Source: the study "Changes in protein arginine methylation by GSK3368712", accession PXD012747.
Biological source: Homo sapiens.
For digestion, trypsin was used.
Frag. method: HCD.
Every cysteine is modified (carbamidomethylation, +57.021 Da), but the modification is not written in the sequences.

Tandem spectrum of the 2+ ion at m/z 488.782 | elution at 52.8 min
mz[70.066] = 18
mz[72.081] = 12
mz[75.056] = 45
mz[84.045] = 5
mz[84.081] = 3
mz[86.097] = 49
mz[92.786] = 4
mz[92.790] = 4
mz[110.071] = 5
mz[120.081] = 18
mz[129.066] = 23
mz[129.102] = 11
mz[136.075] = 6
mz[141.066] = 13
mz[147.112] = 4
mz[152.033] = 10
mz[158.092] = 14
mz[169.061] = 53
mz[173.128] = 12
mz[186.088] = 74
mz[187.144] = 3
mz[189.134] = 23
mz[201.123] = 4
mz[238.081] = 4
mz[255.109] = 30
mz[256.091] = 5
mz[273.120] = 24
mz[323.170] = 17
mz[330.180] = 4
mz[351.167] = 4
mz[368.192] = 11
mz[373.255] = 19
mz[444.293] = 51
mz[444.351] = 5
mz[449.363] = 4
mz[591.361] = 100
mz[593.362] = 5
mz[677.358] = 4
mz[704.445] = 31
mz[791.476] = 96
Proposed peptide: GQSLFAALR[Methyl]
Certainty: 0.99
PTMs: methylation on R9; Chemical formula: C44H73N13O12; Explained intensity: 75%; Backbone bonds with an ion: 6 of 8; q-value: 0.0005; Residues whose order the peaks leave open: G1-Q2, A7-L8
Identified fragments:
m/z 84.045: imm. Q-NH3
m/z 86.097: imm. L/I
m/z 120.081: imm. F
m/z 158.092: a2
m/z 169.061: b2-NH3
m/z 173.128: SL-CO internal
m/z 186.088: b2
m/z 189.134: y1
m/z 201.123: SL internal
m/z 255.109: b3-H2O
m/z 256.091: b3-NH3
m/z 273.120: b3
m/z 368.192: b4-H2O
m/z 373.255: y3
m/z 444.293: y4
m/z 591.361: y5
m/z 704.445: y6
m/z 791.476: y7